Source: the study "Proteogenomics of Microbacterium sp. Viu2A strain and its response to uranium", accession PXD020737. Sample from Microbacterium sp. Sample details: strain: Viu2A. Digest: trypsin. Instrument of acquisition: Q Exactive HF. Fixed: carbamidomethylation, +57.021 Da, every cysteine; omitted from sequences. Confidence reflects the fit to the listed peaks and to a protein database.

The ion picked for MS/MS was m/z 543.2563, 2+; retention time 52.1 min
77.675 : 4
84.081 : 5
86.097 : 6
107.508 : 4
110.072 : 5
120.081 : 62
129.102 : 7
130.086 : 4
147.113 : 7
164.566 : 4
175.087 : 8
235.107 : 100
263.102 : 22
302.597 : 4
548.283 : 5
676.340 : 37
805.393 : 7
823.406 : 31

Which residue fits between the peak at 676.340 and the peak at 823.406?
The interval measures 147.066 and matches phenylalanine (F), residue mass 147.068.

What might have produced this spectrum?
DFFGAHTYK
Match probability: 99%
Could also be: none close

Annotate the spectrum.
Imm-K-17 at 84.081, Imm-H at 110.072, Imm-F at 120.081, y1-18 at 129.102, y1-17 at 130.086, y1 at 147.113, a2 at 235.107, b2 at 263.102, y4 at 548.283, y6 at 676.340, y7-18 at 805.393, y7 at 823.406

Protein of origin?
6-phosphogluconate dehydrogenase, decarboxylating (gndA, A0AAJ5VDA5, Microbacterium maritypicum), residues 449 to 457; the same sequence is also encoded elsewhere (other genes: 1).